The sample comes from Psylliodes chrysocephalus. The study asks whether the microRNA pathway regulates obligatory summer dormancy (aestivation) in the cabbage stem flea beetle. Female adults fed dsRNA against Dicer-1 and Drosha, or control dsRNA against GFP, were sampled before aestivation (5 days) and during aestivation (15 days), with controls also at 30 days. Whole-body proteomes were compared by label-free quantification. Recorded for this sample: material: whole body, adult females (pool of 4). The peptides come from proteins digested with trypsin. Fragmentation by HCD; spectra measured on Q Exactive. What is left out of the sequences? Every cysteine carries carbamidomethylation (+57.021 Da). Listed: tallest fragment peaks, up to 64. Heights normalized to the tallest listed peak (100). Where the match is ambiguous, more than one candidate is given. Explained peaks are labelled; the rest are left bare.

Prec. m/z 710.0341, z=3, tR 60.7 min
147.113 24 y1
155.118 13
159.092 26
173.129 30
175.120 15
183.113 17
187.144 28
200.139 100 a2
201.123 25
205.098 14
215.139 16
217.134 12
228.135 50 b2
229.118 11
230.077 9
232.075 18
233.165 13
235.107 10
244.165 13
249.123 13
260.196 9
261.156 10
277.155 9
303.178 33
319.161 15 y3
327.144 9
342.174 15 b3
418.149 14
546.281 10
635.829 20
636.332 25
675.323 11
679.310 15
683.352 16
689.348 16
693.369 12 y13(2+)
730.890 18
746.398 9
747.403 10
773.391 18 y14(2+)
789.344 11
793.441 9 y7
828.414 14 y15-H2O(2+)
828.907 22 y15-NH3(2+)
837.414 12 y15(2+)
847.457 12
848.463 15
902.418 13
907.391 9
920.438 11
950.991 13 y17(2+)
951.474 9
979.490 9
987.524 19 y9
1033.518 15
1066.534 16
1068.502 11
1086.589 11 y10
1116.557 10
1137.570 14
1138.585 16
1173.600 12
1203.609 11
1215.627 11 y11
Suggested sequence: NINIQCGIEVGHTFLLGDK (confident)
PTMs: only the fixed ones
Error: +1.0 ppm
Share of listed intensity explained: 33%
Backbone bonds with an ion: 11 of 18
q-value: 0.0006
Species: Psylliodes chrysocephalus
Neutral mass: 2127.080 Da